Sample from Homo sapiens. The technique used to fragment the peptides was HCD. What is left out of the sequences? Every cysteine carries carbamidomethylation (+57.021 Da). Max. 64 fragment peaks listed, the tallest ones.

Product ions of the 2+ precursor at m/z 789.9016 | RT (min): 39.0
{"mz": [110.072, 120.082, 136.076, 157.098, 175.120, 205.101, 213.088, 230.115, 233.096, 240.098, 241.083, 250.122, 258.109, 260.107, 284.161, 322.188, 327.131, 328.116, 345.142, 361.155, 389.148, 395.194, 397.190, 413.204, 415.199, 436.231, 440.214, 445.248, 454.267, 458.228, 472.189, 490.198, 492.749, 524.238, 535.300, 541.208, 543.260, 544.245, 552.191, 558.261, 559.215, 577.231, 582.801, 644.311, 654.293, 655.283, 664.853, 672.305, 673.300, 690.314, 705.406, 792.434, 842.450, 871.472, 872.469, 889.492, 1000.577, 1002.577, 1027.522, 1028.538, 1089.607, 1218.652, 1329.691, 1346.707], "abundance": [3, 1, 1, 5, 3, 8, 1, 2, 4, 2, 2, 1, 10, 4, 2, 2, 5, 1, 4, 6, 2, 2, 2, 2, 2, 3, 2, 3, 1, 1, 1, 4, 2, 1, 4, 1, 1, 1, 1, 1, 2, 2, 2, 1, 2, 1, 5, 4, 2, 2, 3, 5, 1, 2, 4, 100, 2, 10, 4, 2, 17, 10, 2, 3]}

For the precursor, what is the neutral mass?
The calculation (m/z − 1.00728) × 2 returns 1577.789 Da.

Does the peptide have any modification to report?
The answer is no.

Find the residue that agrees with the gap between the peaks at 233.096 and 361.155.
Spacing 128.059 -> glutamine (Q), residue mass 128.059.

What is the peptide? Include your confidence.
1. TMQESLPSGIVNFR | very high

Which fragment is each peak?
| m/z | ion |
|---|---|
| 120.082 | immonium F |
| 175.120 | y1 |
| 205.101 | a2 |
| 230.115 | internal QE-CO |
| 233.096 | b2 |
| 240.098 | internal QE-H2O |
| 258.109 | internal QE |
| 260.107 | internal MQ |
| 322.188 | y2 |
| 327.131 | internal QES-H2O |
| 345.142 | internal QES |
| 361.155 | b3 |
| 389.148 | internal MQE |
| 436.231 | y3 |
| 445.248 | y8^2 |
| 454.267 | internal PSGIV |
| 458.228 | internal QESL |
| 472.189 | b4-H2O |
| 490.198 | b4 |
| 535.300 | y4 |
| 559.215 | b5-H2O |
| 577.231 | b5 |
| 664.853 | y12-H2O^2 |
| 672.305 | b6-H2O |
| 690.314 | b6 |
| 705.406 | y6 |
| 792.434 | y7 |
| 871.472 | y8-H2O |
| 872.469 | y8-NH3 |
| 889.492 | y8 |
| 1002.577 | y9 |
| 1089.607 | y10 |
| 1218.652 | y11 |
| 1329.691 | y12-NH3 |
| 1346.707 | y12 |